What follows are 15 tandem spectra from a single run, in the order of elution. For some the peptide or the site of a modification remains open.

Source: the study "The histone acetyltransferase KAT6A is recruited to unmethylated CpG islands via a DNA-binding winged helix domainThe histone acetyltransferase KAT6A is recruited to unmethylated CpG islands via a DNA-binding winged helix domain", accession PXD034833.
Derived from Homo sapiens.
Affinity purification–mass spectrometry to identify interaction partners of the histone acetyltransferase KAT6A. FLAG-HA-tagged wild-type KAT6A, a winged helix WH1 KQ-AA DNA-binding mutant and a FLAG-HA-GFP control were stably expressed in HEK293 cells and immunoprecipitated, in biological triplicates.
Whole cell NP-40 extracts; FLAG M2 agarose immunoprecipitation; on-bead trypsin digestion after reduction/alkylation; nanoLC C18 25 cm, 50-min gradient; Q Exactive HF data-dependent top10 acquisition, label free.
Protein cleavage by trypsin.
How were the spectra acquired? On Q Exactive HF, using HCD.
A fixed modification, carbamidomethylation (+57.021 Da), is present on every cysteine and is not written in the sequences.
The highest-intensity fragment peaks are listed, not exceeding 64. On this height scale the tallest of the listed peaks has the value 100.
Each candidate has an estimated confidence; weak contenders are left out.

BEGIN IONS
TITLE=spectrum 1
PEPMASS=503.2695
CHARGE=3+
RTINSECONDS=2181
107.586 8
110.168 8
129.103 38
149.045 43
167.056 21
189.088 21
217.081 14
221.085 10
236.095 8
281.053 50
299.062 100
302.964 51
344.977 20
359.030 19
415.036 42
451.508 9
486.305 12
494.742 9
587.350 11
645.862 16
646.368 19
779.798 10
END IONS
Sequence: SEGFKAGDKTLTPR at M+1
P(correct): 0.60
Runners-up: none of these [0.40]
Measured neutral mass: 1506.787 Da (M+1 peak)
Peak identities: a2 = 189.088, y12^2+i = 646.368, y12^2 = 645.862, b2 = 217.081, y4 = 486.305, y5 = 587.350

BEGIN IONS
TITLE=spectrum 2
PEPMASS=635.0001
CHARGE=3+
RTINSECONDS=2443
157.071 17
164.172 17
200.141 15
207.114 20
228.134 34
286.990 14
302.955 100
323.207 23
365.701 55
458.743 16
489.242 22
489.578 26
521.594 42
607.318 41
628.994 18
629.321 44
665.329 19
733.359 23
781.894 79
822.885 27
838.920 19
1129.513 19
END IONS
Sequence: QVLPHDSLPAN[Deamidated]SQPSRR
P(correct): 0.85
Runners-up: none of these [0.15]
Bond coverage: 5 of 16
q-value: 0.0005
Measured neutral mass: 1901.978 Da
Peak identities: y6^2 = 365.701, parent-NH3^3 = 629.321, y14^3 = 521.594, y11^2 = 607.318, b2 = 228.134, y13^2 = 733.359, b3-H2O = 323.207, parent-H2O^3 = 628.994, a2 = 200.141

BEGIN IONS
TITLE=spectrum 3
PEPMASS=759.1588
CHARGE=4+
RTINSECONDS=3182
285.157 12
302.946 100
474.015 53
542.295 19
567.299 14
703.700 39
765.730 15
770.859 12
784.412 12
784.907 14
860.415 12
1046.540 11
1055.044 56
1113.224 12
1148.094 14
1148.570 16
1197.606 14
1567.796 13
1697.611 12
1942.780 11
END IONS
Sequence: VAVNALAVGEPGTASKPASPIGGPTQEEKTR at M+1
P(correct): 0.60
Runners-up: none of these [0.40]
Measured neutral mass: 3032.606 Da (M+1 peak)
Peak identities: y21^2 = 1055.044, y21^3 = 703.700, int PGTASK = 542.295, y23^3 = 765.730, y23^2 = 1148.094, y15^2+i = 784.907, y24^2 = 1197.606, y15 = 1567.796, int AVN = 285.157, y15^2 = 784.412, y21-NH3^2 = 1046.540

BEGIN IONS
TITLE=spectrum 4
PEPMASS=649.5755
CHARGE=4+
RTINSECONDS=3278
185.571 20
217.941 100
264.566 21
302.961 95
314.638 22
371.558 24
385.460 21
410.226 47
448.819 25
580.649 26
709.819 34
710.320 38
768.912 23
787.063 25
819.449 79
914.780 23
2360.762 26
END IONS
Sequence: HCQQKYNVSCIMILPQYQRK at M+1
P(correct): 0.60
Runners-up: none of these [0.40]
Measured neutral mass: 2594.273 Da (M+1 peak)
Peak identities: y6 = 819.449, y6^2 = 410.226, b11^2+i = 710.320, b11^2 = 709.819, y12^2 = 768.912

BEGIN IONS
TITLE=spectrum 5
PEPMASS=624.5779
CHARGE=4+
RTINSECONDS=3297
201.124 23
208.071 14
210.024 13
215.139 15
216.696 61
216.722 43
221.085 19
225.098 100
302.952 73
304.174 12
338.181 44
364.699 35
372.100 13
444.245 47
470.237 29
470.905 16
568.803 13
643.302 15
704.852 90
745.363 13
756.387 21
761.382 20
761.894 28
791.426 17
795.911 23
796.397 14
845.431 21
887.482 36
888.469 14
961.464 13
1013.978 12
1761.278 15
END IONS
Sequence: SHILEQHPHTLDLSPSEKSNIL
P(correct): 0.90
Runners-up: nothing close
Bond coverage: 7 of 21
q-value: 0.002
Measured neutral mass: 2494.282 Da
Peak identities: b2 = 225.098, b12^2 = 704.852, y8^2 = 444.245, b3 = 338.181, y8 = 887.482, b12^3 = 470.237, b14-H2O^2 = 795.911, int LS = 201.124, b7 = 845.431, b13^2 = 761.382, int PSEKSN = 643.302, int TL = 215.139, b14-NH3^2 = 796.397, b17^2 = 961.464

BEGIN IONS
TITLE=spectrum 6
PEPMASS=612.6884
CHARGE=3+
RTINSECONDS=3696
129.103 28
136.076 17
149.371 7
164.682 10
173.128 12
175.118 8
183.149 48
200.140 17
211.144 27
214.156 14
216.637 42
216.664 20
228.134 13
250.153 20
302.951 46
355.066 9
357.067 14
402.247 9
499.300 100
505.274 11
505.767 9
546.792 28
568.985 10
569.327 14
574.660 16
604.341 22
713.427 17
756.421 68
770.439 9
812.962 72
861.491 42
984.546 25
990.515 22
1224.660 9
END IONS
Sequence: LPLGTRLDQQTLPLGGR at M+1
P(correct): 0.90
Runners-up: nothing close
Bond coverage: 7 of 16
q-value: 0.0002
Measured neutral mass: 1835.043 Da (M+1 peak)
Peak identities: y5 = 499.300, y15^2 = 812.962, y14^2 = 756.421, a2 = 183.149, y16^2 = 861.491, b2 = 211.144, y5^2 = 250.153, y7 = 713.427, y16^3 = 574.660, int LGG = 228.134, y4 = 402.247, y1 = 175.118

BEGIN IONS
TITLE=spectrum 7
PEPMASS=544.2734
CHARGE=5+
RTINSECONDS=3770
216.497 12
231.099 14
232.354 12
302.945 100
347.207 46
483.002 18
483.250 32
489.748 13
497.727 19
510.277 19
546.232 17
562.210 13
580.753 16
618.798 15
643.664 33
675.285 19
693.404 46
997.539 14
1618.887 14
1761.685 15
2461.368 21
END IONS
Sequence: ISDTEELPEFKSFEELEPPKHSK at M+1
P(correct): 0.60
Runners-up: none of these [0.40]
Measured neutral mass: 2716.331 Da (M+1 peak)
Peak identities: y6 = 693.404, y6^2 = 347.207, y16^3 = 643.664, b6 = 675.285

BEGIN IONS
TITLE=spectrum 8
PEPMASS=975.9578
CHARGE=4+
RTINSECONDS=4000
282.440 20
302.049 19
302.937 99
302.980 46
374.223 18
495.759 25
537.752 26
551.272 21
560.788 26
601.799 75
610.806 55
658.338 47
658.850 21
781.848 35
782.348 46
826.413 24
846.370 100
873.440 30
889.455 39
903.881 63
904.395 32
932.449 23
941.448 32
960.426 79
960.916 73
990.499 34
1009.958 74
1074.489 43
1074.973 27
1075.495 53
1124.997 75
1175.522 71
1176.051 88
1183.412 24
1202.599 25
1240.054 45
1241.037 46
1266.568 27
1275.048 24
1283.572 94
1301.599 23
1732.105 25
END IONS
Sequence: KHHNSSVVTETISETTEVLDEPFEDSDSERPMPR at M+2
P(correct): 0.90
Runners-up: nothing close
Bond coverage: 13 of 33
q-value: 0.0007
Measured neutral mass: 3899.802 Da (M+2 peak)
Peak identities: y14^2 = 846.370, y22^2 = 1283.572, y16^2 = 960.426, y19^2 = 1124.997, b11-H2O^2 = 601.799, y17^2 = 1009.958, y20^2 = 1175.522, y15^2 = 903.881, b11^2 = 610.806, y9+i = 1075.495, b12-H2O^2 = 658.338, y13^2+i = 782.348, y21^2 = 1240.054, y9 = 1074.489, b8 = 889.455, y13^2 = 781.848, b9 = 990.499, y9^2 = 537.752, b9^2 = 495.759, b11-H2O = 1202.599, y22-NH3^2 = 1275.048, b17-NH3^2 = 932.449, b10-H2O^2 = 551.272

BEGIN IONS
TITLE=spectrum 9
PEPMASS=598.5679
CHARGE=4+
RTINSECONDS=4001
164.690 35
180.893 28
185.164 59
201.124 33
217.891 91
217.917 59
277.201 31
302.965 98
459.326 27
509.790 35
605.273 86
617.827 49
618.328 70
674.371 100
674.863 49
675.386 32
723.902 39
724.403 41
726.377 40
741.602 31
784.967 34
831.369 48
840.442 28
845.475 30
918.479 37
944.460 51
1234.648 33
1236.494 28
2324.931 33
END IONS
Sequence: MPGGYVPEIVISEMDIKQQKK at M+1
P(correct): 0.90
Runners-up: nothing close
Bond coverage: 6 of 20
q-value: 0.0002
Measured neutral mass: 2390.242 Da (M+1 peak)
Peak identities: y11^2 = 674.371, b6 = 605.273, y10^2+i = 618.328, b9 = 944.460, y10^2 = 617.827, b8 = 831.369, y12^2+i = 724.403, y12^2 = 723.902, y8^2 = 509.790, y10 = 1234.648

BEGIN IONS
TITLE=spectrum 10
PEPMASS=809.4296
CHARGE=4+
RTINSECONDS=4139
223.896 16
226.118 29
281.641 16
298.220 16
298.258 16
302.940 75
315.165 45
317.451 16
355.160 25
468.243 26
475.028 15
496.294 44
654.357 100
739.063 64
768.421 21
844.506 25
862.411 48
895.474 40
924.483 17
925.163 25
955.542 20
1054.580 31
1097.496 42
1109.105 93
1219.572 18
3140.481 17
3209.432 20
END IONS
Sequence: SNIFSPQELPGSHVTEDVLKVSTIPGPAGQK at M+2
P(correct): 0.60
Runners-up: none of these [0.40]
Measured neutral mass: 3233.689 Da (M+2 peak)
Peak identities: y7 = 654.357, b16^2 = 862.411, b3 = 315.165, y26^3 = 895.474, y11 = 1054.580, int PQ = 226.118, int PQEL = 468.243, int PQE = 355.160, y27^3 = 924.483

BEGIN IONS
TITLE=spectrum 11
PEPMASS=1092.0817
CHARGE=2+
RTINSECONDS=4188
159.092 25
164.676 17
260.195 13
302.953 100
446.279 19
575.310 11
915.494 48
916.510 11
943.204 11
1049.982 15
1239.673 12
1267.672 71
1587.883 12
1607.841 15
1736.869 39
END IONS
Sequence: no reliable match
Measured neutral mass: 2182.149 Da

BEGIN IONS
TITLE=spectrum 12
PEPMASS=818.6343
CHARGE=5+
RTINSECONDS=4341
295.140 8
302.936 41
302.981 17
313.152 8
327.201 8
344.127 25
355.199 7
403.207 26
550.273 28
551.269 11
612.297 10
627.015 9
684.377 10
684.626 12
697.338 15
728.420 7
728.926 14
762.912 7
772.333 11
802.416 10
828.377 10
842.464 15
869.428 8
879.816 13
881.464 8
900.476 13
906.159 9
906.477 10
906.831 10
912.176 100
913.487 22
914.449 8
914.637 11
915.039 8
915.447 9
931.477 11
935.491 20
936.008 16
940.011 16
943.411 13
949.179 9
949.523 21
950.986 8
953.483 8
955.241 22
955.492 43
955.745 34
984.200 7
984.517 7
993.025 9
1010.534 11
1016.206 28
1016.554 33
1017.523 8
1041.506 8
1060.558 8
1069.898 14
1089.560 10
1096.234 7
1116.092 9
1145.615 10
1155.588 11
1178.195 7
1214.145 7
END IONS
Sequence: VGIPSGLGAECPSQPPLHGIHIADNNPFNLLRIPGSVSR at M+2
P(correct): 0.90
Runners-up: nothing close
Bond coverage: 10 of 38
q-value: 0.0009
Measured neutral mass: 4088.135 Da (M+2 peak)
Peak identities: y25^3 = 912.176, y28^3 = 1016.206, y17^2 = 935.491, y15^2 = 842.464, y13^2+i = 728.926, y24^3 = 879.816, y21^2 = 1145.615, y19^2 = 1060.558, b11 = 1041.506, b10 = 881.464, y13^2 = 728.420, y22^2 = 1214.145

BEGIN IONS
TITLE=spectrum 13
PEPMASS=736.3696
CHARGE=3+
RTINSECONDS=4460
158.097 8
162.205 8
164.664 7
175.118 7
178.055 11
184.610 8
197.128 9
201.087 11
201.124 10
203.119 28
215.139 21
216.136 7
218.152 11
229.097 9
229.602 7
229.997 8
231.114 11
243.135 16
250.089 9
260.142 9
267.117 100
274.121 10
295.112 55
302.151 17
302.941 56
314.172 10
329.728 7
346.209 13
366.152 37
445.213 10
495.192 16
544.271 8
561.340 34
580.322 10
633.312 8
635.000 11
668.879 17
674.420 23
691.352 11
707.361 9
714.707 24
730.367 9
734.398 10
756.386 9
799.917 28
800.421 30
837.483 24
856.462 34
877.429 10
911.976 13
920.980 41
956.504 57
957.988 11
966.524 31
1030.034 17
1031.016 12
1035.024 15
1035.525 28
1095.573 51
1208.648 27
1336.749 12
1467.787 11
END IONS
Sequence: M[Oxidation]FAEIMMKIEEYISKQAK at M+1
P(correct): 0.99
Runners-up: nothing close
Bond coverage: 15 of 17
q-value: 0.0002
Measured neutral mass: 2206.087 Da (M+1 peak)
Peak identities: a2 = 267.117, y16^2 = 956.504, b2 = 295.112, y9 = 1095.573, y15^2 = 920.980, b3 = 366.152, y14^2 = 856.462, y5 = 561.340, y8 = 966.524, y13^2+i = 800.421, y13^2 = 799.917, y10 = 1208.648, parent-CH4SO^3 = 714.707, y7 = 837.483, y6 = 674.420, int EI-CO = 215.139, y11^2 = 668.879, b3-CH4SO = 302.151, y17^2 = 1030.034, b4 = 495.192, int EI = 243.135, y15-H2O^2 = 911.976, y3 = 346.209, y11 = 1336.749, b2-CH4SO = 231.114, y12 = 1467.787, int AE = 201.087, y2 = 218.152, int AEI = 314.172, y12^2 = 734.398, y2-NH3 = 201.124, int AEIM = 445.213, int MK = 260.142, parent-NH3^3 = 730.367, int SK = 216.136

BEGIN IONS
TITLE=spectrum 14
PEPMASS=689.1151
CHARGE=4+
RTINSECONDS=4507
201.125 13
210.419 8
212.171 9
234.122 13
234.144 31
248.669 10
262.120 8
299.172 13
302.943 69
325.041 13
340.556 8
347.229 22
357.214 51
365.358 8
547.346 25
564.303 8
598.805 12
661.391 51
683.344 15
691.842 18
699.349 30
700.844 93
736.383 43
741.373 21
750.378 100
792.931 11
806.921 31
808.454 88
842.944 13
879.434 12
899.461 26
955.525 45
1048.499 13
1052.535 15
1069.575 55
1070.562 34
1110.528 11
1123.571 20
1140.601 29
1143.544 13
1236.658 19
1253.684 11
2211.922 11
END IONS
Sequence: KIDPNMKAGATSEGVLANFFNSLLSK at M+1
P(correct): 0.98
Runners-up: nothing close
Bond coverage: 13 of 25
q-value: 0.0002
Measured neutral mass: 2752.431 Da (M+1 peak)
Peak identities: b15^2 = 750.378, b14^2 = 700.844, y7 = 808.454, y9 = 1069.575, b3 = 357.214, y6 = 661.391, y8 = 955.525, y2 = 234.144, b16^2 = 806.921, b6 = 699.349, y10 = 1140.601, b18^2 = 899.461, y5 = 547.346, y3 = 347.229, b15-H2O^2 = 741.373, y10-NH3 = 1123.571, y11-NH3 = 1236.658, b14-H2O^2 = 691.842, y9-NH3 = 1052.535, int NF-CO = 234.122, int SL = 201.125, int LAN = 299.172, b12-H2O^2 = 598.805, y11 = 1253.684, b11^2 = 564.303, int NF = 262.120

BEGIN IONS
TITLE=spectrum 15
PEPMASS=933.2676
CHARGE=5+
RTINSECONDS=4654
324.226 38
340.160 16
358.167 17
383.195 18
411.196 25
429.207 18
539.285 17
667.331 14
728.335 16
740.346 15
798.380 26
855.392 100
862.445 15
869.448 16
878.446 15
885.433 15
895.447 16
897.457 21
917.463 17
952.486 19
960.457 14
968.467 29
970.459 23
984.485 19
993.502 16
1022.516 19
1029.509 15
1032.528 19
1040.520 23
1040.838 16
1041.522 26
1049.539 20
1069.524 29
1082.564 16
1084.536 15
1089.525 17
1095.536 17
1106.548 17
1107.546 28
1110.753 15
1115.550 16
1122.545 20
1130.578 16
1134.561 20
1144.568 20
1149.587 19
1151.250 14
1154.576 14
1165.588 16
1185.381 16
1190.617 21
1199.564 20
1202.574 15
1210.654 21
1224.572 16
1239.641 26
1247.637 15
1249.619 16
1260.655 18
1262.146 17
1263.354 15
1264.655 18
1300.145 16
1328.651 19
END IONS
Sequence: no reliable match
Measured neutral mass: 4661.302 Da